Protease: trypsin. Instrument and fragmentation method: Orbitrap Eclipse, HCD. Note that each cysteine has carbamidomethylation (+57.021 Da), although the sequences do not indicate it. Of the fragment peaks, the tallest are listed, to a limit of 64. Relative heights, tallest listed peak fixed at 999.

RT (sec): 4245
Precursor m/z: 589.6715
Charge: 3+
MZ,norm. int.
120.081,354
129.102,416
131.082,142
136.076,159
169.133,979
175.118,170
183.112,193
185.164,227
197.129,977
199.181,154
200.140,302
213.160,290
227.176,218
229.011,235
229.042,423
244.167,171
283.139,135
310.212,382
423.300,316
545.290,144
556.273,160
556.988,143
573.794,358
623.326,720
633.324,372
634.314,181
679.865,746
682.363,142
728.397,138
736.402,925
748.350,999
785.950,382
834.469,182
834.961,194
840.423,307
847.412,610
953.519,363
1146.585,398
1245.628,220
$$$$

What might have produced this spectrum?
VPVILVGNKVDLESER (confidence 99%)

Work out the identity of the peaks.
169.133 a2, 175.118 y1, 185.164 internal VI-CO, 197.129 b2, 199.181 internal IL-CO, 213.160 internal VI, 227.176 internal IL, 310.212 internal PVI, 423.300 internal PVIL, 545.290 y9 2+, 573.794 y10 2+, 623.326 y11 2+, 633.324 y5, 679.865 y12 2+, 736.402 y13 2+, 748.350 y6, 785.950 y14 2+, 834.469 y15 2+, 847.412 y7, 1146.585 y10, 1245.628 y11

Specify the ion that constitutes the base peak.
m/z 748.350 is due to y6, that is, the last 6 residues (DLESER), charge 1+.

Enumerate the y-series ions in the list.
y1, y5, y6, y7, y9, y10, y11, y12, y13, y14 and y15.

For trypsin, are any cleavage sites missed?
missed=1; after K9.

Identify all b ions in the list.
b2.